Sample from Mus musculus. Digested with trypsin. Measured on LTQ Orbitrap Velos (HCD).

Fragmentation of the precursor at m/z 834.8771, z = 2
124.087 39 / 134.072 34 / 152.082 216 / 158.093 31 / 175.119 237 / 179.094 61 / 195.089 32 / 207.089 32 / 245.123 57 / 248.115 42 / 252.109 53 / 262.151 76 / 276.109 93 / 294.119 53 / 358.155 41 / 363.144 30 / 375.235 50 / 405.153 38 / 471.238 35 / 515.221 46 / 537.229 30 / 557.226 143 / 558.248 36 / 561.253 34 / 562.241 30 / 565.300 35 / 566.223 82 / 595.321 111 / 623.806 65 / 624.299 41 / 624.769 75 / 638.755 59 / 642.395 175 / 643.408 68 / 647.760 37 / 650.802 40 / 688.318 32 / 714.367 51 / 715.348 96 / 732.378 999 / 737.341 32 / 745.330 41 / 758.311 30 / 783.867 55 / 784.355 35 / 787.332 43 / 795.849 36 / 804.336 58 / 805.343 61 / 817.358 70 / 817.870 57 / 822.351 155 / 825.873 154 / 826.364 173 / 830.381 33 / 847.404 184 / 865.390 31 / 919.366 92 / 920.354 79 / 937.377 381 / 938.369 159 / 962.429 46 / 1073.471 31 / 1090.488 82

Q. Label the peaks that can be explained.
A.
y6: 732.378
b7: 937.377
y1: 175.119
a1: 152.082
y7: 847.404
parent-NH3²⁺: 826.364
b6: 822.351
parent-H2O²⁺: 825.873
b9-H2O²⁺: 557.226
y5: 595.321
y6-NH3: 715.348
b2-H2O: 276.109
b7-H2O: 919.366
y9: 1090.488
b9²⁺: 566.223
b7-NH3: 920.354
y2: 262.151
y10²⁺: 623.806
b10-H2O²⁺: 638.755
b6-H2O: 804.336
y2-NH3: 245.123
b2: 294.119
y6-H2O: 714.367
y3: 375.235
internal RQDD: 515.221
y8: 962.429
y12²⁺: 745.330
b3-H2O: 405.153
b10²⁺: 647.760
internal HGYI: 471.238
b4-H2O: 561.253
y7-NH3: 830.381
internal HG: 195.089
y11²⁺: 688.318
y1-NH3: 158.093
y9-NH3: 1073.471
y9-NH3²⁺: 537.229
b4-NH3: 562.241

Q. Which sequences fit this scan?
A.
* (ac)-HNERQDDHGYISR, 90%

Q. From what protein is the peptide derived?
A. Alpha-crystallin A chain (Cryaa, P24622), residues 123 to 135.

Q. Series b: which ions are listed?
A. b2, b6, b7, b9 and b10.

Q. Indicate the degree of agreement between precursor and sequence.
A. Taking 834.8773 as the calculated m/z, the error equals -0.2 ppm.

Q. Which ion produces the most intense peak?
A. mz=732.378; ion=y6; description=the last 6 residues (HGYISR), charge 1+